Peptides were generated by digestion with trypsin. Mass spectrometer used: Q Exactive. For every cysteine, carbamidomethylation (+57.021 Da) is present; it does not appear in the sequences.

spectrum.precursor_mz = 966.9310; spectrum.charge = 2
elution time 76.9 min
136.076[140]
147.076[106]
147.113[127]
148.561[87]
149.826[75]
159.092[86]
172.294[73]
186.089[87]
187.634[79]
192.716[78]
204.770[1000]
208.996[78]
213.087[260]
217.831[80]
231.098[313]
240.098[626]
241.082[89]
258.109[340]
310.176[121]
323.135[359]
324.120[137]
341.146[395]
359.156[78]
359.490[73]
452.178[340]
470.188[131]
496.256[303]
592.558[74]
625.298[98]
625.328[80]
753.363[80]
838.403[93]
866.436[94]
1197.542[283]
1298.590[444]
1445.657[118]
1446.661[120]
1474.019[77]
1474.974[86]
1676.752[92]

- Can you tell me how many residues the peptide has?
  The peptide is 15 residues long.

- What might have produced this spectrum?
    EQTEFTDSELQEWYK | 99%

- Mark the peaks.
  147.11 y1 | 310.18 y2 | 496.26 y3 | 625.30 y4 | 753.36 y5 | 866.44 y6 | 1197.54 y9 | 1298.59 y10 | 1445.66 y11 | 258.11 b2 | 359.16 b3 | 240.10 b2-H2O | 241.08 b2-NH3 | 341.15 b3-H2O | 470.19 b4-H2O | 213.09 internal TE-H2O | 231.10 internal TE | 136.08 immonium Y | 159.09 immonium W | 1446.66 y11 iso1